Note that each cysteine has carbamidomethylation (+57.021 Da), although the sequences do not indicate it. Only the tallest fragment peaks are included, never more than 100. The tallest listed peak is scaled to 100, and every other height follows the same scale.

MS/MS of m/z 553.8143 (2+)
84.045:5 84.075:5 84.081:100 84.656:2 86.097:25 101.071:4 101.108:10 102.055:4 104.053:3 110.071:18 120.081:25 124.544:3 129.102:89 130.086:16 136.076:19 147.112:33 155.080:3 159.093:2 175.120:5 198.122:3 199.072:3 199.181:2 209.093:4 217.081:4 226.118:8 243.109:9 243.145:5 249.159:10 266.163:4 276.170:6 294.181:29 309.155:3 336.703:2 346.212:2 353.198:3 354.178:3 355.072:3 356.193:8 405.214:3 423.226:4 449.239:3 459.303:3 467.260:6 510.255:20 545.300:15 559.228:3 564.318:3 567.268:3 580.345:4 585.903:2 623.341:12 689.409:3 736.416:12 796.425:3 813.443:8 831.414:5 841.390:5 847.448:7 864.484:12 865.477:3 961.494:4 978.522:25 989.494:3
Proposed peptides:
1) KNQLISEFK (0.99)
PTMs: none | Elemental formula: C50H83N13O15 | Calculated monoisotopic mass: 1105.6132 Da | Mass error: +0.8 ppm | Matched intensity: 80% | Protein's organism: Bacillus atrophaeus
What each peak is:
Imm-E-H2O 84.045
Imm-K-NH3 84.081
Imm-L/I 86.097
Imm-Q 101.071
a1 101.108
Imm-E 102.055
Imm-F 120.081
y1-H2O 129.102
y1-NH3 130.086
y1 147.112
internal SE-H2O 199.072
internal SE 217.081
b2-NH3 226.118
internal NQ 243.109
b2 243.145
y2-H2O 276.170
y2 294.181
b3-H2O 353.198
b3-NH3 354.178
internal NQL 356.193
y3-H2O 405.214
y3 423.226
b4-NH3 467.260
y4 510.255
parent-NH3(2+) 545.300
b5-NH3 580.345
y5 623.341
y6 736.416
b7-NH3 796.425
b7 813.443
y7-NH3 847.448
y7 864.484
y8-NH3 961.494
y8 978.522

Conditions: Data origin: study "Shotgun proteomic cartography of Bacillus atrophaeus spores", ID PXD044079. Organism: Bacillus atrophaeus ATCC 9372. Conditions of this sample: strain: ATCC 9372; material: spores; extract: SDS-PAGE single band, trypsin digest. The digest was prepared with trypsin. The mass spectrometer used for acquisition was Q Exactive HF.